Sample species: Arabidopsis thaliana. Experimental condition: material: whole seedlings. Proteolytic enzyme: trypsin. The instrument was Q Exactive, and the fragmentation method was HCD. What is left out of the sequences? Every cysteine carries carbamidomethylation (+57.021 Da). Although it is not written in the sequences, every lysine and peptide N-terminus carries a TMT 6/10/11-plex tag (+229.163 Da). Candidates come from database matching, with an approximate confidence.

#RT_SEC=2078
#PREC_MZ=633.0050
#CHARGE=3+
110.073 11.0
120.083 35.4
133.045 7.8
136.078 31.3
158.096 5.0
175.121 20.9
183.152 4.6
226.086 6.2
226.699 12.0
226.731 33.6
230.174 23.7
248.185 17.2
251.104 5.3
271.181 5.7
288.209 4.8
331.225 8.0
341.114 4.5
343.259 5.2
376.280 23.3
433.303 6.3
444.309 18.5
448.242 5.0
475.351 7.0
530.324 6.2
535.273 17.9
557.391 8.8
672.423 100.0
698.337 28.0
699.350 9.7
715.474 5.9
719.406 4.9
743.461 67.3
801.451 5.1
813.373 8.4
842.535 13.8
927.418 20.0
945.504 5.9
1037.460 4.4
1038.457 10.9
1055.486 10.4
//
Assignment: TLLDAVQNDYSCLR [99%]
Mods: only the fixed ones; Molecular formula: C78[13C]4H134N21[15N]O27S; Monoisotopic mass: 1895.9614 Da; Precursor mass error: +16.7 ppm; Measured neutral mass: 1895.993 Da; Order taken from the database: none
Fragment matches:
mz,ion
175.121,y1+ +R
288.209,y2+ +L
448.242,y3+ +C
535.273,y4+ +S
698.337,y5+ +Y
813.373,y6+ +D
927.418,y7+ +N
1055.486,y8+ +Q
331.225,b1+ +T
444.309,b2+ +L
557.391,b3+ +L
672.423,b4+ +D
743.461,b5+ +A
842.535,b6+ +V
158.096,y1-NH3+
271.181,y2-NH3+
1037.460,y8-H2O+
1038.457,y8-NH3+
715.474,a5+
251.104,internal-YS
133.045,imm C(cam)
136.078,imm Y
230.174,intact tag
699.350,y5+ isotope